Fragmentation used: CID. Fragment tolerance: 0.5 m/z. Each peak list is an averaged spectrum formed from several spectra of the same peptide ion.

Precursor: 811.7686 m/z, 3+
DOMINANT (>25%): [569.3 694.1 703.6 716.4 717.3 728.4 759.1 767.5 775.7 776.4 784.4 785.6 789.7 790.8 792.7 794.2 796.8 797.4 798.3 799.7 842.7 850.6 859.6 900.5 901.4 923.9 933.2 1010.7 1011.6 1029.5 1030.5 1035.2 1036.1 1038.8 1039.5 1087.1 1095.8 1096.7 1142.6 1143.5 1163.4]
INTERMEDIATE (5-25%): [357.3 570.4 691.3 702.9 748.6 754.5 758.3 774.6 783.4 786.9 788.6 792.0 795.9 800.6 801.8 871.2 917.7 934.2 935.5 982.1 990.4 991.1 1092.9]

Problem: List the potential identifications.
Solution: ATLKDNEYVEKLEALFPDLPK
Certainty: firm, 99%

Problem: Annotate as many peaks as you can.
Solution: y6 at 716.4, y5 at 569.3, b19(2+) at 1095.8, b16(2+) at 933.2, y9 at 1029.5, y8 at 900.5, y6 iso1 at 717.3, b18(2+) at 1039.5, b15(2+) at 859.6, y17(2+) at 1010.7, y10 at 1142.6, b13(2+) at 767.5, y8 iso1 at 901.4, y10 iso1 at 1143.5, b10 at 1163.4, y19(3+) or b7-H2O at 754.5, y3 at 357.3, y5 iso1 at 570.4, b12(2+) at 702.9, b8 at 935.5

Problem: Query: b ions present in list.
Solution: b8, b10, b12, b13, b15, b16, b18 and b19.

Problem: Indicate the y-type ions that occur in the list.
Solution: y3, y5, y6, y8, y9, y10 and y17.

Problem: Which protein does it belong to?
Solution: Exopolyphosphatase PRUNE1 (Prune1, Q6AYG3), residues 190 to 210.

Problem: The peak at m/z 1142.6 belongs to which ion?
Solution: m/z 1142.6, ion y10, the last 10 residues (LEALFPDLPK), charge 1+.